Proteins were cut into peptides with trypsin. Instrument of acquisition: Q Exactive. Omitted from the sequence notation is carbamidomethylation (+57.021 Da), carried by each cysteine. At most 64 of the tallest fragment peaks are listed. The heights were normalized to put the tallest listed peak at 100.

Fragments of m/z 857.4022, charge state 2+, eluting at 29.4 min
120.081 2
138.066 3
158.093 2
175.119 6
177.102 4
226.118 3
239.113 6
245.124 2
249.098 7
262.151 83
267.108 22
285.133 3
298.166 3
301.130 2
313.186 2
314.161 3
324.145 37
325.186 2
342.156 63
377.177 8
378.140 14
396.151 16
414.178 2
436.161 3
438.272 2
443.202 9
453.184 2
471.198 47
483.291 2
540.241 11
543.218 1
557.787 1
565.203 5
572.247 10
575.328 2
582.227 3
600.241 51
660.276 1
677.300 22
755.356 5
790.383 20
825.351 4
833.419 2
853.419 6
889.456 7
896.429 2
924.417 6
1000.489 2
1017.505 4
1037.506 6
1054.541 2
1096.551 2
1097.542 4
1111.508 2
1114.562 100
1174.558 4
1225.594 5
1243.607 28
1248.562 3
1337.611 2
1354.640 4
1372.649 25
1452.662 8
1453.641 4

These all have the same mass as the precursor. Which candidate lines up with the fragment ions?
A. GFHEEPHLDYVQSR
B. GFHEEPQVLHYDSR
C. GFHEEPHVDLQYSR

Answer: B (GFHEEPQVLHYDSR).

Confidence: very strong
Assignments: y1 (175.119), y2 (262.151), y3 (377.177), y4 (540.241), y5 (677.300), y6 (790.383), y7 (889.456), y8 (1017.505), y9 (1114.562), y9^2 (557.787), y10 (1243.607), y11 (1372.649), y12^2 (755.356), b3 (342.156), b4 (471.198), b5 (600.241), b7 (825.351), b8 (924.417), b9 (1037.506), b10 (1174.558), b12 (1452.662), y1-NH3 (158.093), y2-NH3 (245.124), y5-NH3 (660.276), y8-NH3 (1000.489), y9-H2O (1096.551), y9-NH3 (1097.542), y10-H2O (1225.594), y11-H2O (1354.640), b3-H2O (324.145), b4-H2O (453.184), b5-H2O (582.227), a2 (177.102), a3 (314.161), a4 (443.202), a5 (572.247), a8 (896.429), int PQ (226.118), int HE-CO (239.113), int HE-H2O (249.098), int HE (267.108), int FH (285.133), int HY (301.130), int PQV (325.186), int HEE-H2O (378.140), int HEE (396.151), int FHE (414.178), int PQVL (438.272), int FHEE (543.218), int PQVLH (575.328), imm F (120.081)